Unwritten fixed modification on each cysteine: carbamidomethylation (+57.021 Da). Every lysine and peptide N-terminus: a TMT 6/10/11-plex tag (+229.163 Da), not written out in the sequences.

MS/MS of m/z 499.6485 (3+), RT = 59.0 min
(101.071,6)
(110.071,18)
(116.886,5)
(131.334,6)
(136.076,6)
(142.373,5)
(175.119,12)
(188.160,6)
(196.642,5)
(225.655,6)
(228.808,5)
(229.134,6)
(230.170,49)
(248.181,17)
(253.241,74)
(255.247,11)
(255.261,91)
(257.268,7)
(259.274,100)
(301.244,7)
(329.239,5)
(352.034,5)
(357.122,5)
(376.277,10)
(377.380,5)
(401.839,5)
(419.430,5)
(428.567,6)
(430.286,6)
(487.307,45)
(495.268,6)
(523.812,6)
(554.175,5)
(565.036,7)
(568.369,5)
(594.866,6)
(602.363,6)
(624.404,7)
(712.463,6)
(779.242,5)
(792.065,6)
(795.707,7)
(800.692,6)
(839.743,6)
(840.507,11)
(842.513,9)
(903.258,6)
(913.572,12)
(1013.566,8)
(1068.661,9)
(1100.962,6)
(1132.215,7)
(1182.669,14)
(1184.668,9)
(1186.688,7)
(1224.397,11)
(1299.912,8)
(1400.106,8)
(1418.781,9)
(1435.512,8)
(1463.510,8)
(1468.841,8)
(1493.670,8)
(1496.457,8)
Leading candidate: VTGPPANVKR
Reliability: probable, 90%
PTMs: only the fixed ones | Chemical formula: C61[13C]8H119N17[15N]2O17 | Monoisotopic mass: 1495.9240 Da | Share of listed intensity explained: 17% | Bonds covered: 5 of 9 | Observed mass: 1495.924 Da
Peak assignments:
175.119: y1
913.572: y6
329.239: b1
430.286: b2
487.307: b3
301.244: a1
230.170: intact tag

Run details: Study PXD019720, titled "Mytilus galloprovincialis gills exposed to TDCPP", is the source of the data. Sample source (organism): Mytilus galloprovincialis. The sample: run type: fraction series; material: gills; mixed conditions: control, solvent control (acetone) and TDCPP 10 µg/L at 7 and 28 days; extract: high pH reversed-phase peptide fraction; fraction: fraction 8. Enzyme used for proteolysis: trypsin. Measured on LTQ Orbitrap Elite.